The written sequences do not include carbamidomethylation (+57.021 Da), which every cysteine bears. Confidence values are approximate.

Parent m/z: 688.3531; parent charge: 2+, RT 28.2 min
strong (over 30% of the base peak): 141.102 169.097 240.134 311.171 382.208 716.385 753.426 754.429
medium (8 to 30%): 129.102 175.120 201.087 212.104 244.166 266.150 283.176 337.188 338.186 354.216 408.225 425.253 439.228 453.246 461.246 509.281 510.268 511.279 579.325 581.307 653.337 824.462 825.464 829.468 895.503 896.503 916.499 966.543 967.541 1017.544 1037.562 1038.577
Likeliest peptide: ASAETSIHAAVYR (99%)
Theoretical neutral mass: 1374.6892 Da
Error: +1.8 ppm
Explained intensity: 18%
Backbone bonds with an ion: 7 of 12
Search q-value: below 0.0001
Measured neutral mass: 1374.692 Da
Labelled peaks: y1 at 175.120, b3-H2O at 212.104, y2 at 338.186, y9++ at 509.281, y5 at 579.325, y6 at 716.385, y7 at 829.468, y8 at 916.499, y9 at 1017.544

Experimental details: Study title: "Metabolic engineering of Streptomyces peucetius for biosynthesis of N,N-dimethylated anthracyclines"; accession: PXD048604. Material from Streptomyces peucetius subsp. caesius was analysed. Digestion protease: trypsin. Acquisition: HCD on Q Exactive HF.